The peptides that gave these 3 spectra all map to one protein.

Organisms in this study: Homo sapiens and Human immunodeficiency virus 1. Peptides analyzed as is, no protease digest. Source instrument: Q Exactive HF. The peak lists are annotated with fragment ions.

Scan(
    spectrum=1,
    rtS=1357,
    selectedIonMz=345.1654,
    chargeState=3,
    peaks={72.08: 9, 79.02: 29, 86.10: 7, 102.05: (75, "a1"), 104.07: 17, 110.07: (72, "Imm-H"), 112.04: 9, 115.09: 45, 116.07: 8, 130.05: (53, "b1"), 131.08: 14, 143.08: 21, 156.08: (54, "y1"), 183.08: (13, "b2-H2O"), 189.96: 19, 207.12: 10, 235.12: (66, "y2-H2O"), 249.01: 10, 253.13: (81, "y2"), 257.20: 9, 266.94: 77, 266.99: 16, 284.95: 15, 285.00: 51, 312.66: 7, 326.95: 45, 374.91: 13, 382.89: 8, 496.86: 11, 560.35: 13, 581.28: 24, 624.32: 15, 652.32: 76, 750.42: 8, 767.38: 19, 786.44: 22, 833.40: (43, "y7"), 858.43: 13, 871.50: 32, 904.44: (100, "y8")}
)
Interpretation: (ac)-SAARESHPH (prob. 0.98)

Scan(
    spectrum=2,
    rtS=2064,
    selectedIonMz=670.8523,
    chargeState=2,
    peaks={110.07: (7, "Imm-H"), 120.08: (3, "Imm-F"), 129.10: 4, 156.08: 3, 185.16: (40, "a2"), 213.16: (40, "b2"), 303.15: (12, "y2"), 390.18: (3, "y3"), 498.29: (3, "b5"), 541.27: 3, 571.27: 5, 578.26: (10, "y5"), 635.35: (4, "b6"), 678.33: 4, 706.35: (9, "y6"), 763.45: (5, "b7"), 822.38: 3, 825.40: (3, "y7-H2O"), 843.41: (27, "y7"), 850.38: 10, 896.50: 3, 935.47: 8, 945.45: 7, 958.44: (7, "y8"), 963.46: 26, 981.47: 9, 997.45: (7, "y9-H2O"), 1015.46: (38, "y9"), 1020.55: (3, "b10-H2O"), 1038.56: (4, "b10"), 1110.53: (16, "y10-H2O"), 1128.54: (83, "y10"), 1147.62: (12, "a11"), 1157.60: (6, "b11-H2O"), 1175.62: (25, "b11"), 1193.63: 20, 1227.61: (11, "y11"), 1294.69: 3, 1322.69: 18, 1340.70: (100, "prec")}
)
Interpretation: LVIGDHKSTSHF (prob. 0.99)

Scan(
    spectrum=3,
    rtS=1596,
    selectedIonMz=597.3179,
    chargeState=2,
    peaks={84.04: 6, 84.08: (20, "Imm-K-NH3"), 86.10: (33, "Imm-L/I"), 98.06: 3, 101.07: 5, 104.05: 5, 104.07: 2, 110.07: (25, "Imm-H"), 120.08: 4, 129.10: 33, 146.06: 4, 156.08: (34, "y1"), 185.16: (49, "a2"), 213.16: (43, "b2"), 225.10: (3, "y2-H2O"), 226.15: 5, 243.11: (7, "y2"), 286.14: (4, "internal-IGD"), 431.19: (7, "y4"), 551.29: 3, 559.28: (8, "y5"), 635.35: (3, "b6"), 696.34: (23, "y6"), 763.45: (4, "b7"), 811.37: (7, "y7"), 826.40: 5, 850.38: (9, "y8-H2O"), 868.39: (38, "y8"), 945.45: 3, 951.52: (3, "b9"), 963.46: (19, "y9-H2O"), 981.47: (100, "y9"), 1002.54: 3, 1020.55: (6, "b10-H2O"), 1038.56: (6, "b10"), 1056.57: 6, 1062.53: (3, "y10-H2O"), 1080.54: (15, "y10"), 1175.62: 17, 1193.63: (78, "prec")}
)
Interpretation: LVIGDHKSTSH (prob. 0.99)

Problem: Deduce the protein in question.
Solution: Small acidic protein (SMAP, O00193, Homo sapiens).

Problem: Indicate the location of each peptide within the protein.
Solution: SAARESHPH (2-10), LVIGDHKSTSH (56-66), LVIGDHKSTSHF (56-67).

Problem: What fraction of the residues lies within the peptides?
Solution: 21/183 residues (11%).